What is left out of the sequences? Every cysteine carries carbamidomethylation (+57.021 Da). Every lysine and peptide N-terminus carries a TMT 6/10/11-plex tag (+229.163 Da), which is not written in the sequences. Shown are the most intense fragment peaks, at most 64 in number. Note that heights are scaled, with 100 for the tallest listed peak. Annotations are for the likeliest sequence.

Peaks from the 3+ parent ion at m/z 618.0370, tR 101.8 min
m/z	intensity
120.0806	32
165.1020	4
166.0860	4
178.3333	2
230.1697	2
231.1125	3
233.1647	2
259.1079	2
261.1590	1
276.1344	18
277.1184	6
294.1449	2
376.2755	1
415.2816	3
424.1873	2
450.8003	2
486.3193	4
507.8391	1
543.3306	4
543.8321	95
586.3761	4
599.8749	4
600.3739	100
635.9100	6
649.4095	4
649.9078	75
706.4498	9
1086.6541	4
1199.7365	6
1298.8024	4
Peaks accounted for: 166.0860 y(1) | 294.1449 y(2) | 415.2816 b(3)++ | 450.8003 b(4)++ | 486.3193 b(5)++ | 1086.6541 b(6) | 543.8321 b(6)++ | 1199.7365 b(7) | 600.3739 b(7)++ | 1298.8024 b(8) | 649.9078 b(8)++ | 706.4498 b(9)++ | 276.1344 y(2)-H2O | 277.1184 y(2)-NH3 | 424.1873 y(3)-NH3 | 233.1647 int(IF-CO) | 261.1590 int(IF) | 120.0806 F immonium | 230.1697 tag ion
Plausible peptides:
1. KLEAADLVIFQF (near certain, 99%)
Mods: only the fixed ones | Bonds covered: 9 of 11 | Protein: NAD(P)H dehydrogenase [quinone] 1 (NQO1, P15559) | Specificity: one end was not made by the enzyme | Residues the ladder does not order: K1-E3

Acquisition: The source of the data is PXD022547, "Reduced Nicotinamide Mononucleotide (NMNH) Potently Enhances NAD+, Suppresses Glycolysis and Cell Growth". Taxon: Homo sapiens. The sample: material: cultured cells. Enzyme used for proteolysis: trypsin. Fragmentation was carried out by HCD, with Orbitrap Fusion Lumos as the instrument.